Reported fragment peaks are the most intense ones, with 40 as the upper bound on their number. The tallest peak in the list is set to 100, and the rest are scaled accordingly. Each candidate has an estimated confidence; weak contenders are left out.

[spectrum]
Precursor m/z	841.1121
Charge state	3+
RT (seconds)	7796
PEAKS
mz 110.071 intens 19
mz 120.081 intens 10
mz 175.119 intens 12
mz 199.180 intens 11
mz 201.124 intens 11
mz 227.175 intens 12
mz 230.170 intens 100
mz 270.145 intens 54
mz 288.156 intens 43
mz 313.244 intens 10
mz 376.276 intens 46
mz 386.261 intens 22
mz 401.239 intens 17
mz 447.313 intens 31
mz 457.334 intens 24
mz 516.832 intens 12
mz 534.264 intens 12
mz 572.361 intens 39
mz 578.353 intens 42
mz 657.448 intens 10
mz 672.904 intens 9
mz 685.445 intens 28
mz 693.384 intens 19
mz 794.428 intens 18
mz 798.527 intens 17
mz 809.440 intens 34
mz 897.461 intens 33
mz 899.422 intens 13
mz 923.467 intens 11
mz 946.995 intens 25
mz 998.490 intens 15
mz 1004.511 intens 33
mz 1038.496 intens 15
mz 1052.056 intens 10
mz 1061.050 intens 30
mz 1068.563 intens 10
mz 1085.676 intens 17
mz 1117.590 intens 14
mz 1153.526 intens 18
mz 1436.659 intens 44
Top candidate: SSILLDVK[TMT6plex]PWDDETDMAK[TMT6plex], probability 99%
Molecular formula: C106[13C]8H183N23[15N]2O36S
Theoretical neutral mass: 2520.3187 Da
Error: -1.7 ppm
Intensity explained: 77%
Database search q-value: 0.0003
Neutral mass: 2520.314 Da
Order not fixed by the main ion series: S1-I3, P9-W10
Peak identities:
- 376.28: y1
- 447.31: y2
- 578.35: y3
- 693.38: y4
- 794.43: y5
- 923.47: y6
- 1038.50: y7
- 1153.53: y8
- 1436.66: y10
- 897.46: y11(2+)
- 947.00: y12(2+)
- 1004.51: y13(2+)
- 1061.05: y14(2+)
- 1117.59: y15(2+)
- 288.16: b3
- 401.24: b4
- 1085.68: b8
- 270.15: b3-18
- 199.18: internal-IL-28
- 201.12: internal-SI
- 227.18: internal-IL
- 457.33: internal-VK[TMT6plex]
- 572.36: internal-DVK[TMT6plex]
- 685.45: internal-LDVK[TMT6plex]
- 230.17: intact tag

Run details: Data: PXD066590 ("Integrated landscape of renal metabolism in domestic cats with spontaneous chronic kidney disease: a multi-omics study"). Origin (species): Felis catus. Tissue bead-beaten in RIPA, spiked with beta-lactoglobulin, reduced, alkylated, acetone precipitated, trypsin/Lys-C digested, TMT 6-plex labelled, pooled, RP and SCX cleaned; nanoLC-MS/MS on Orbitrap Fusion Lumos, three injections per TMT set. Sample conditions: material: kidney medulla. The proteins had been digested by trypsin. The experiment used Orbitrap Fusion Lumos as its mass spectrometer.